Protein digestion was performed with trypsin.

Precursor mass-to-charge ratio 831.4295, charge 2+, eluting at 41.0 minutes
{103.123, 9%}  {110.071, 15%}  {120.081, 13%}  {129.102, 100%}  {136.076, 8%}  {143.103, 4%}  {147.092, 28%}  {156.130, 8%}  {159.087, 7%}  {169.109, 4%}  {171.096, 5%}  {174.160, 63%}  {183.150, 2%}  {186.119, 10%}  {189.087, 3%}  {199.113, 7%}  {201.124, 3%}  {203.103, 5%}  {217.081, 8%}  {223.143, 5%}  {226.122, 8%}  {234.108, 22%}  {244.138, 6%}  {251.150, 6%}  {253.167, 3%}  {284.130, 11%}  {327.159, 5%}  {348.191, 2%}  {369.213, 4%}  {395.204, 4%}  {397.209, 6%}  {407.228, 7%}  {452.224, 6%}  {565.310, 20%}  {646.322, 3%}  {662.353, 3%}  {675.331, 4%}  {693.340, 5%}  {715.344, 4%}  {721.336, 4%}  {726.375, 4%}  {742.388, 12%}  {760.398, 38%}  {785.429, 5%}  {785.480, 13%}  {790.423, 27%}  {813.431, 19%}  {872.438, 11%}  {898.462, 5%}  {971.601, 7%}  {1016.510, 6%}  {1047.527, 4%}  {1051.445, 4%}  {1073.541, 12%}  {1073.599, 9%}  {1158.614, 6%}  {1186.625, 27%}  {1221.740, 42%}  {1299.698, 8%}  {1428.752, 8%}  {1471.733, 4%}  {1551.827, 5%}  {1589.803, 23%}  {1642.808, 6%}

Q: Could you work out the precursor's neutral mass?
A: Neutral mass = 2 × (m/z − 1.00728) = 1660.844 Da.

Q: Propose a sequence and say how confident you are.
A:
- GTVHGLPQPEGLLESQ: confident

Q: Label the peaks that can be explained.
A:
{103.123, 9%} [?]  {110.071, 15%} [imm. H]  {120.081, 13%} [?]  {129.102, 100%} [?]  {136.076, 8%} [?]  {143.103, 4%} [?]  {147.092, 28%} [?]  {156.130, 8%} [?]  {159.087, 7%} [?]  {169.109, 4%} [?]  {171.096, 5%} [?]  {174.160, 63%} [?]  {183.150, 2%} [?]  {186.119, 10%} [?]  {189.087, 3%} [?]  {199.113, 7%} [?]  {201.124, 3%} [?]  {203.103, 5%} [?]  {217.081, 8%} [y2-NH3]  {223.143, 5%} [?]  {226.122, 8%} [?]  {234.108, 22%} [y2]  {244.138, 6%} [?]  {251.150, 6%} [?]  {253.167, 3%} [?]  {284.130, 11%} [?]  {327.159, 5%} [?]  {348.191, 2%} [?]  {369.213, 4%} [?]  {395.204, 4%} [b4]  {397.209, 6%} [internal-PEGL]  {407.228, 7%} [?]  {452.224, 6%} [b5]  {565.310, 20%} [b6]  {646.322, 3%} [?]  {662.353, 3%} [b7]  {675.331, 4%} [?]  {693.340, 5%} [?]  {715.344, 4%} [?]  {721.336, 4%} [?]  {726.375, 4%} [?]  {742.388, 12%} [?]  {760.398, 38%} [?]  {785.429, 5%} [?]  {785.480, 13%} [?]  {790.423, 27%} [b8]  {813.431, 19%} [?]  {872.438, 11%} [y8]  {898.462, 5%} [?]  {971.601, 7%} [?]  {1016.510, 6%} [b10]  {1047.527, 4%} [?]  {1051.445, 4%} [?]  {1073.541, 12%} [b11]  {1073.599, 9%} [?]  {1158.614, 6%} [?]  {1186.625, 27%} [b12]  {1221.740, 42%} [?]  {1299.698, 8%} [b13]  {1428.752, 8%} [b14]  {1471.733, 4%} [?]  {1551.827, 5%} [?]  {1589.803, 23%} [?]  {1642.808, 6%} [?]

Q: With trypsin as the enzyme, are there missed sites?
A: The peptide contains none.

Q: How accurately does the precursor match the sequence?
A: A theoretical m/z of 831.4283 puts the error at +1.4 ppm.